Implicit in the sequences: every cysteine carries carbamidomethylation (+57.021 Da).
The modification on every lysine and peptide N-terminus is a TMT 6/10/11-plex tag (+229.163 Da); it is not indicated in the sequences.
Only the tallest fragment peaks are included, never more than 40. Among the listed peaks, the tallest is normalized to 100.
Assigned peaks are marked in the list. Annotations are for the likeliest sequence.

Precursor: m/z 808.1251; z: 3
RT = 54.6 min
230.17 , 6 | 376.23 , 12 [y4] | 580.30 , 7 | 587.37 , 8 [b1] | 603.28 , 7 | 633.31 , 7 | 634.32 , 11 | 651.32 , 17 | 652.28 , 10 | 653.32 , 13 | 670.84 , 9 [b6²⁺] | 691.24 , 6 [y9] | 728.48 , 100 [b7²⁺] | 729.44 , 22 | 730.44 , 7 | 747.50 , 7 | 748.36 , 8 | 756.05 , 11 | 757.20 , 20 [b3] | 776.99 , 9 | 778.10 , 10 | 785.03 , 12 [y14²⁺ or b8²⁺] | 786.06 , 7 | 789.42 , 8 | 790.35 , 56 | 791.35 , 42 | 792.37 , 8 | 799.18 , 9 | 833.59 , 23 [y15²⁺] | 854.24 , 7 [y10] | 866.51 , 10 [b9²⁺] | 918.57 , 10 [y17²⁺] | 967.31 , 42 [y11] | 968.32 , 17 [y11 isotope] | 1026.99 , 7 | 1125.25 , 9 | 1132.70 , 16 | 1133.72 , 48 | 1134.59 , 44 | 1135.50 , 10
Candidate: KAVPKEDIYSGGGGGGSR
Reliability: fairly confident, 90%
Modified residues: only the fixed ones | Elemental formula: C97[13C]12H179N26[15N]3O32 | Explained intensity: 40% | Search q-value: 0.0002 | Source protein: Heterogeneous nuclear ribonucleoprotein A0 (HNRNPA0, Q13151) | Taxon: Homo sapiens | Observed mass: 2421.353 Da | Residues whose order the peaks leave open: A2-V3, P4-E6, S10-G14, G15-R18

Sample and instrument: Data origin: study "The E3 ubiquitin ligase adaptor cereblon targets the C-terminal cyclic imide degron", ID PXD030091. Species listed for the study: Homo sapiens and Bos taurus. Sample details: strain: MM.1S; material: cells. Proteins were cut into peptides with trypsin. Instrument: Orbitrap Fusion Lumos, CID. Fragment masses are of low resolution, good to about 0.5 m/z.